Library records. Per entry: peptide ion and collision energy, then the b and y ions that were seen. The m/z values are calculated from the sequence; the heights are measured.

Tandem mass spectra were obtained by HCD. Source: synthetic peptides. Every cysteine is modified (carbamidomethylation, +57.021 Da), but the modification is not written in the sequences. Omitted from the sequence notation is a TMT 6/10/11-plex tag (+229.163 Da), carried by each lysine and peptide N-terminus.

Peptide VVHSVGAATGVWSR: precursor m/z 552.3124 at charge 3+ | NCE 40
175.119 = 67 = y1
262.151 = 7 = y2
283.187 = 73 = b3(2+)
326.703 = 52 = b4(2+)
329.239 = 34 = b1
376.237 = 3 = b5(2+)
404.748 = 37 = b6(2+)
428.307 = 100 = b2
440.266 = 7 = b7(2+)
448.230 = 10 = y3
565.366 = 16 = b3
604.320 = 21 = y5
652.398 = 10 = b4
705.368 = 20 = y6
776.405 = 17 = y7
847.442 = 7 = y8
904.464 = 38 = y9
1003.532 = 5 = y10
1090.564 = 5 = y11

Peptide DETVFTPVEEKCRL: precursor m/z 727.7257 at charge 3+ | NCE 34
132.102 = 1 = y1
288.203 = 5 = y2
345.197 = 46 = b1
403.249 = 20 = y4(2+)
448.234 = 7 = y3
467.771 = 24 = y5(2+)
474.240 = 36 = b2
532.292 = 4 = y6(2+)
575.287 = 71 = b3
581.826 = 2 = y7(2+)
630.353 = 46 = y8(2+)
674.356 = 100 = b4
680.876 = 12 = y9(2+)
754.411 = 12 = y10(2+)
803.945 = 5 = y11(2+)
805.492 = 8 = y4
821.424 = 45 = b5
854.469 = 7 = y12(2+)
867.472 = 5 = b11(2+)
918.990 = 8 = y13(2+)
922.472 = 27 = b6
934.534 = 8 = y5
947.487 = 5 = b12(2+)
1019.525 = 1 = b7
1063.577 = 9 = y6
1118.593 = 3 = b8
1162.645 = 5 = y7
1247.636 = 4 = b9
1259.698 = 32 = y8
1360.746 = 7 = y9
1507.814 = 6 = y10

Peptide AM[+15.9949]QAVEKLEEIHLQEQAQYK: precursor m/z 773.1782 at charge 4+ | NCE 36
301.207 = 7 = b1
376.276 = 63 = y1
433.750 = 1 = y5(2+)
448.243 = 2 = b2
539.339 = 77 = y2
562.301 = 1 = y7(2+)
576.301 = 4 = b3
616.857 = 14 = b7(2+)
618.678 = 40 = b12(3+)
618.843 = 1 = y8(2+)
647.338 = 8 = b4
656.373 = 17 = b13(3+)
667.398 = 62 = y3
673.399 = 9 = b8(2+)
687.372 = 10 = y9(2+)
699.059 = 27 = b14(3+)
737.921 = 16 = b9(2+)
738.435 = 90 = y4
742.073 = 26 = b15(3+)
743.914 = 9 = y10(2+)
746.407 = 4 = b5
782.102 = 3 = y15(3+)
784.759 = 23 = b16(3+)
802.442 = 97 = b10(2+)
808.436 = 15 = y11(2+)
815.125 = 2 = y16(3+)
851.125 = 4 = b18(3+)
858.984 = 100 = b11(2+)
866.493 = 39 = y5
875.449 = 5 = b6
927.513 = 33 = b12(2+)
984.055 = 9 = b13(2+)
995.536 = 49 = y6
1048.085 = 4 = b14(2+)
1112.606 = 3 = b15(2+)
1123.594 = 37 = y7
1176.635 = 2 = b16(2+)
1236.679 = 16 = y8
1373.737 = 3 = y9

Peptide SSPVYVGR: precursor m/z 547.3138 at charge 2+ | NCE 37
175.119 = 100 = y1
232.140 = 11 = y2
317.202 = 27 = b1
331.209 = 13 = y3
345.700 = 2 = y6(2+)
404.234 = 33 = b2
494.272 = 10 = y4
501.287 = 4 = b3
600.355 = 93 = b4
690.393 = 34 = y6
763.419 = 83 = b5
777.425 = 28 = y7
862.487 = 24 = b6
919.509 = 27 = b7

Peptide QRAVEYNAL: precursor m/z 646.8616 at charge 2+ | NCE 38
132.102 = 12 = y1
203.139 = 13 = y2
317.182 = 2 = y3
342.721 = 5 = b4(2+)
358.229 = 4 = b1
407.243 = 44 = b5(2+)
488.774 = 21 = b6(2+)
514.330 = 3 = b2
545.796 = 100 = b7(2+)
581.314 = 24 = b8(2+)
585.367 = 1 = b3
684.435 = 3 = b4
813.478 = 13 = b5
935.495 = 2 = y8
976.541 = 7 = b6
1090.584 = 9 = b7
1161.621 = 1 = b8

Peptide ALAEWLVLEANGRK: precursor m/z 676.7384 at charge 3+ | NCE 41
295.203 = 15 = y3(2+)
301.207 = 52 = b1
352.224 = 2 = y4(2+)
376.276 = 56 = y1
387.743 = 26 = y5(2+)
414.291 = 36 = b2
452.264 = 7 = y6(2+)
485.328 = 31 = b3
508.806 = 6 = y7(2+)
589.398 = 8 = y3
614.371 = 100 = b4
703.441 = 5 = y4
707.922 = 8 = y10(2+)
772.443 = 18 = y11(2+)
774.478 = 18 = y5
800.450 = 68 = b5
807.962 = 6 = y12(2+)
826.970 = 3 = b13(2+)
864.504 = 5 = y13(2+)
903.521 = 17 = y6
913.534 = 43 = b6
1012.603 = 16 = b7
1016.605 = 25 = y7
1115.673 = 19 = y8
1125.687 = 4 = b8
1228.757 = 11 = y9
1414.837 = 8 = y10
1543.879 = 3 = y11

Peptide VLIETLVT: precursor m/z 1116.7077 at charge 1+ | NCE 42
329.239 = 100 = b1
442.323 = 96 = b2
555.407 = 33 = b3
684.449 = 40 = b4
785.497 = 14 = b5